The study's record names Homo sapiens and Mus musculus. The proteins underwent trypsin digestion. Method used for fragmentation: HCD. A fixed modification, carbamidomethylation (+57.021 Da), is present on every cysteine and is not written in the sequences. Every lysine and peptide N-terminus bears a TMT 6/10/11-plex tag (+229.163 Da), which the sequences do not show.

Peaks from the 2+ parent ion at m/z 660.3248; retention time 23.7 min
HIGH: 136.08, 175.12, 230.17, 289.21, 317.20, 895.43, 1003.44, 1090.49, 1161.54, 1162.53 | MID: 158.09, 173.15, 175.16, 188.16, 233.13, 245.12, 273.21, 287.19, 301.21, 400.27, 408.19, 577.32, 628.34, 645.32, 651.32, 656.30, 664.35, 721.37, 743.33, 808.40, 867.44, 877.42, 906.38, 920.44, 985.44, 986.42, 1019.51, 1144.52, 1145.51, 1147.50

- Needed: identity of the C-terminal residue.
  Arginine (R)

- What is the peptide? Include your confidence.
  SPYSGSSYSR, probability 99%

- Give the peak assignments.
  136.08 imm Y, 158.09 y1-NH3, 175.12 y1, 230.17 tag ion, 245.12 y2-NH3, 289.21 a1, 317.20 b1, 408.19 y3-NH3, 577.32 b3, 651.32 prec-H2O++, 656.30 y6, 664.35 b4, 721.37 b5, 743.33 y7, 808.40 b6, 867.44 a7, 877.42 b7-H2O, 895.43 b7, 906.38 y8, 985.44 y9-H2O, 986.42 y9-NH3, 1003.44 y9

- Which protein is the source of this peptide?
  E3 ubiquitin-protein ligase RBBP6 (RBBP6, Q7Z6E9, Homo sapiens), residues 688 to 697 (other genes whose proteins hold it: 1).

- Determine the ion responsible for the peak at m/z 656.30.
  Assignment for m/z 656.30: y6, i.e. the last 6 residues (GSSYSR), charge 1+.